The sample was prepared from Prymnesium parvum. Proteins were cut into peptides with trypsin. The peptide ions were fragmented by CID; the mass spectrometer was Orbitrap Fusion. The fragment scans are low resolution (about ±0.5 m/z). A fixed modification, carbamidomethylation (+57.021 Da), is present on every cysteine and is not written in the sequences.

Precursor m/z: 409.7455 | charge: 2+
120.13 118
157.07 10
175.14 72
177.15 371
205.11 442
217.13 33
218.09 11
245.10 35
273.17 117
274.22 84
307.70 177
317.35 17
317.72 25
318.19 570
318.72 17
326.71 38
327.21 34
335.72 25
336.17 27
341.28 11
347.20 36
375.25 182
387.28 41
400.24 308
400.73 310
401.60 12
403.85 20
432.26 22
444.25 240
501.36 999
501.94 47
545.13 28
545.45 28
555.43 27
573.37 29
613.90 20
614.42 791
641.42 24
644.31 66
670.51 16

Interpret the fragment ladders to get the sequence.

The precursor appears at m/z 409.7455 with charge 2+; its neutral mass is 817.476 Da.

y series, C-terminal residue first, counted from water plus a proton (19.018):
y1 175.14: +156.12 = R
y2 274.22: +99.08 = V
y3 387.28: +113.06 = L/I
y4 444.25: +56.97 = G
y5 501.36: +57.11 = G
y6 614.42: +113.06 = L/I
Remaining mass between the last y ion and MH+: 204.06 = possibly F + G, or G + M(+15.99) (order not shown)

Start at 1.007 (a proton) and follow the b series from the N-terminus:
b2 205.11: +204.10 = possibly F + G, or G + M(+15.99) (order not shown)
b3 318.19: +113.08 = L/I
b4 375.25: +57.06 = G
b5 432.26: +57.01 = G
b6 545.45: +113.19 = L/I
b7 644.31: +98.86 = V
Whole peptide (MH+, less water) minus the last b ion: 156.16 = R

These steps get as far as [204.10 Da]LGGLVR, leaving the gaps open. L stands for leucine or isoleucine, which have the same mass.

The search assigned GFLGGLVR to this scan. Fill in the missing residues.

GF weighs 204.090, for the gap of 204.10.
Calculated mass 817.481 Da; observed 817.476 Da.

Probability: 99%
Identified fragments: 175.14 is y1 | 274.22 is y2 | 387.28 is y3 | 444.25 is y4 | 501.36 is y5 | 614.42 is y6 | 307.70 is y6²⁺ | 205.11 is b2 | 318.19 is b3 | 375.25 is b4 | 432.26 is b5 | 545.45 is b6 | 644.31 is b7 | 177.15 is a2 | 347.20 is a4 | 400.73 is prec-H2O²⁺ | 120.13 is Imm-F